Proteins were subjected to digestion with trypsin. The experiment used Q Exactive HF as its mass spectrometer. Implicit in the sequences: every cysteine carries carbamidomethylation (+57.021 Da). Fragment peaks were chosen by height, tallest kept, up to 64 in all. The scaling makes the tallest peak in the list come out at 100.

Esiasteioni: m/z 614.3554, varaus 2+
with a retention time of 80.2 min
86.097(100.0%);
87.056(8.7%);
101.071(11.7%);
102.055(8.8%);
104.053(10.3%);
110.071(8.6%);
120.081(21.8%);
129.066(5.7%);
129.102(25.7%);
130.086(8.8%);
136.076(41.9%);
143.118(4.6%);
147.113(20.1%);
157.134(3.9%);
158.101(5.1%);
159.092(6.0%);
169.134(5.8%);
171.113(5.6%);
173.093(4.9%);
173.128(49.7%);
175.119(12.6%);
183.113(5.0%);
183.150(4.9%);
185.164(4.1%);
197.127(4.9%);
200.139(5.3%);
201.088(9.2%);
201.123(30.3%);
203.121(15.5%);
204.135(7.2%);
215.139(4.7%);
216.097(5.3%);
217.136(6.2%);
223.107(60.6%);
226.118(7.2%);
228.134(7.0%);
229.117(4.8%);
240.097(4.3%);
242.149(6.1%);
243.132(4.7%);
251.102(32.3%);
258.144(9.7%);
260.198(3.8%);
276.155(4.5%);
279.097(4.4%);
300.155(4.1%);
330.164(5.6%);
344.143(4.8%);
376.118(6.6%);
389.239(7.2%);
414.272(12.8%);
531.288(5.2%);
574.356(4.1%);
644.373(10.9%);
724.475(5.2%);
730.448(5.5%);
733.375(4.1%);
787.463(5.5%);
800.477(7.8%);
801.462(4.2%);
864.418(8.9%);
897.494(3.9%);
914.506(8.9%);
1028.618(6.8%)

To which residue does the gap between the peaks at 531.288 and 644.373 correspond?
The spacing comes out at 113.085. That corresponds to leucine or isoleucine (L/I), residue mass 113.084.

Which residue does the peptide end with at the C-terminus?
Residue: arginine (R).

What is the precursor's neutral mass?
Neutral mass = 2 × (m/z − 1.00728) = 1226.696 Da.

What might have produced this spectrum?
SLLNGVLVQER
Match confidence: high
Other contenders: none close

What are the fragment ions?
L/I immonium	86.097
a2	173.128
b2	201.123
y1	175.119
Q immonium	101.071
y5	644.373
y8	914.506
E immonium	102.055
N immonium	87.056
y4	531.288
b2-H2O	183.113